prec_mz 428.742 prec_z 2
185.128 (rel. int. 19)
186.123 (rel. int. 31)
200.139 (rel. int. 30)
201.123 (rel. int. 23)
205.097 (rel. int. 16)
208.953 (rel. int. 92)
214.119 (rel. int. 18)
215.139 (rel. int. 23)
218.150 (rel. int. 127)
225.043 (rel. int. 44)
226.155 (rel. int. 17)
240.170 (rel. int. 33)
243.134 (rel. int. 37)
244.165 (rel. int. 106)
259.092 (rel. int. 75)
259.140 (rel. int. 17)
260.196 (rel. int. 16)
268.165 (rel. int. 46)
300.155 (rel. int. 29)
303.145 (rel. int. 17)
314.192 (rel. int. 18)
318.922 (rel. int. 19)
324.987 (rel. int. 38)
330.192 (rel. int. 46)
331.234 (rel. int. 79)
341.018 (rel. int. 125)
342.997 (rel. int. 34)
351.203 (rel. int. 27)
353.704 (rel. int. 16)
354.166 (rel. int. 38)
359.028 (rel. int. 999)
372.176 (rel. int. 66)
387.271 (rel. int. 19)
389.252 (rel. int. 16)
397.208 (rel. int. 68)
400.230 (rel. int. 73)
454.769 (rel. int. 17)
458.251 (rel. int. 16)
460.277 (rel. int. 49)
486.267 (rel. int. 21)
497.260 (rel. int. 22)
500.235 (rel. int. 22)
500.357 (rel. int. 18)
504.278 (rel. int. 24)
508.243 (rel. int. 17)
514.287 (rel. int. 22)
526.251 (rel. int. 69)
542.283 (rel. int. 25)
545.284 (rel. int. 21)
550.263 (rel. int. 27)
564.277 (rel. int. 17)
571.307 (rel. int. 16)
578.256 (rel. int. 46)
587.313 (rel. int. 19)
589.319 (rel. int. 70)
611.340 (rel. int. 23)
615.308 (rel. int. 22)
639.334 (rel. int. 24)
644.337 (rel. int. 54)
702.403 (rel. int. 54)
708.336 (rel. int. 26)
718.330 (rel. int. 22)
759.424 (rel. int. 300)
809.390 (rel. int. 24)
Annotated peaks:
m/z 218.150: y2 +AK
m/z 331.234: y3 +L
m/z 460.277: y4 +E
m/z 589.319: y5 +E
m/z 702.403: y6 +I
m/z 759.424: y7 +G
m/z 268.165: b3 +PGI
m/z 397.208: b4 +E
m/z 526.251: b5 +E
m/z 639.334: b6 +L
m/z 200.139: y2-H2O
m/z 201.123: y2-NH3
m/z 571.307: y5-H2O
m/z 508.243: b5-H2O
m/z 240.170: a3
m/z 611.340: a6
m/z 300.155: int GIE
m/z 354.166: int IEE-H2O
m/z 372.176: int IEE
Hits:
1. PGIEELAK 99%
Modifications: none | Matched intensity: 32% | Backbone bonds with an ion: 6 of 7 | Neutral mass: 855.469 Da | Order not fixed by the main ion series: A7-K8

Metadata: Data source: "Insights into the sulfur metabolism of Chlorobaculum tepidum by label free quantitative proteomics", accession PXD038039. Sample: Chlorobaculum tepidum TLS. The sample: material: whole cell lysate; time: 40 hours post incubation. Enzyme: trypsin. These are HCD spectra.